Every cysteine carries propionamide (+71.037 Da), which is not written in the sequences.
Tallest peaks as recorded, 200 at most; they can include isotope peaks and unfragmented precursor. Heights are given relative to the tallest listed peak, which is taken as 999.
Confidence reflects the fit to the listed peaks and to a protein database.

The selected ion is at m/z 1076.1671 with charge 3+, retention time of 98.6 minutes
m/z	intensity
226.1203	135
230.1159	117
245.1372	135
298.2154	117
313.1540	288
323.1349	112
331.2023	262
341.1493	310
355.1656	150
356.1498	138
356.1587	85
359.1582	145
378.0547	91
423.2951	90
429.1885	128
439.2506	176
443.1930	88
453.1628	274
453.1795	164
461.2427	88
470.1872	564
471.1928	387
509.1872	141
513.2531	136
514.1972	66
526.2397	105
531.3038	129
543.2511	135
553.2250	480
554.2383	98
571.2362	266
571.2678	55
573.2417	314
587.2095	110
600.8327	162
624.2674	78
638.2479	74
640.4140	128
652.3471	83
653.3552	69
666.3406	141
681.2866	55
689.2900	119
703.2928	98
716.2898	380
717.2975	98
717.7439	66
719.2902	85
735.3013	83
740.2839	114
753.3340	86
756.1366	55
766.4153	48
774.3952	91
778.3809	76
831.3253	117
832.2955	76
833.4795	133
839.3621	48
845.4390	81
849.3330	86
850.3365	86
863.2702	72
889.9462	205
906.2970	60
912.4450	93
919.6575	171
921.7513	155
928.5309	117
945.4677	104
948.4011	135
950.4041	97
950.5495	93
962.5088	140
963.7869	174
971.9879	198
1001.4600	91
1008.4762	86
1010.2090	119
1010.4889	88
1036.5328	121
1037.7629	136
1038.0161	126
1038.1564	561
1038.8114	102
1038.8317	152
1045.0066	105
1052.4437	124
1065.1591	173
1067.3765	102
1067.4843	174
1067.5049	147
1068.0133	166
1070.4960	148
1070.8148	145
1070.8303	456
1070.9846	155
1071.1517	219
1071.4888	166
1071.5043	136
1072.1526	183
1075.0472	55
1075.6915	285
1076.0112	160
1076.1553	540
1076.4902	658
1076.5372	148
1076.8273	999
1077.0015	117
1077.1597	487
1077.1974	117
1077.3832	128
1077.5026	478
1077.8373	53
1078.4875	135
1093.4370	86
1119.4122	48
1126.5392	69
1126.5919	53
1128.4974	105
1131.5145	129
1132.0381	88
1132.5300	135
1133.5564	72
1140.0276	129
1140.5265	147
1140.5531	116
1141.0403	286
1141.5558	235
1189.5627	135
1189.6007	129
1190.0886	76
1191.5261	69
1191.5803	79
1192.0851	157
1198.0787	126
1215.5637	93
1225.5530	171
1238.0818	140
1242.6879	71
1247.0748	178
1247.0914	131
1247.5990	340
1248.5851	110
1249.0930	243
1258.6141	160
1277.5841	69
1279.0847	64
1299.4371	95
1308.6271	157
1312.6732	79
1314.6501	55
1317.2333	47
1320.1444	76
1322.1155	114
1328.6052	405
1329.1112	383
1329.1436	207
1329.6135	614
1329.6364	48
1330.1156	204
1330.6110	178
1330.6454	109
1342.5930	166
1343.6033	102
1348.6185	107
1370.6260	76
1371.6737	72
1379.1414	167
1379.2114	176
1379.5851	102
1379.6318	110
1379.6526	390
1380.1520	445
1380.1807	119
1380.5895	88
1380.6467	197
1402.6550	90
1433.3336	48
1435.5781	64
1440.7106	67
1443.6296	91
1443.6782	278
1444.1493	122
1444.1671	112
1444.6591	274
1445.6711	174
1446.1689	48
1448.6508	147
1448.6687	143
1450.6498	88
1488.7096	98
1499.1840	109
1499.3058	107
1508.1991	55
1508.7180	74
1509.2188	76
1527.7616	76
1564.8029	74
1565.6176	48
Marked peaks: a(3) (313.1540), b(3)-H2O (323.1349), y(3) (331.2023), b(3) (341.1493), internal QET (359.1582), b(4)-NH3 (453.1628), b(4) (470.1872), internal ETYD (509.1872), y(5) (531.3038), b(5)-H2O (553.2250), b(5) (571.2362), b(6)-H2O (716.2898), b(6)-H2O M+1 (717.2975), y(14)-NH3^2 (774.3952), b(7)-H2O (831.3253), b(7)-NH3 (832.2955), b(7) (849.3330), b(7) M+1 (850.3365), y(16)^2 (889.9462), y(8) (928.5309), b(8) (948.4011), precursor-NH3^3 (1070.4960), precursor-NH3^3 M+1 (1070.8303), precursor^3 (1076.1553), precursor^3 M+1 (1076.4902), precursor^3 M+2 (1076.8273), precursor^3 M+3 (1077.1597), b(9)-H2O (1093.4370), y(19)-NH3^2 (1131.5145), y(19)^2 (1140.0276), y(19)^2 M+1 (1140.5265), y(20)^2 (1189.5627), y(21)-H2O^2 (1238.0818), y(21)^2 (1247.0914), y(21)^2 M+1 (1247.5990), y(12) (1314.6501), y(22)^2 (1328.6052), y(22)^2 M+1 (1329.1112), y(22)^2 M+2 (1329.6135), y(22)^2 M+3 (1330.1156), y(23)-NH3^2 (1370.6260), y(23)^2 (1379.1414), y(23)^2 M+1 (1379.6318), y(24)^2 (1443.6782), b(24)^2 (1448.6508), y(25)-NH3^2 (1499.1840), y(14) (1564.8029)
Top hit: [Formyl]-SPQETYDVYCYVDHLDGDVFHLTVPSK (possible)

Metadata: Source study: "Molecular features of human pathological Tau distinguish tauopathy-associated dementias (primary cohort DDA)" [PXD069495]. Species: Homo sapiens. The proteins underwent trypsin digestion. Instrument: timsTOF Pro.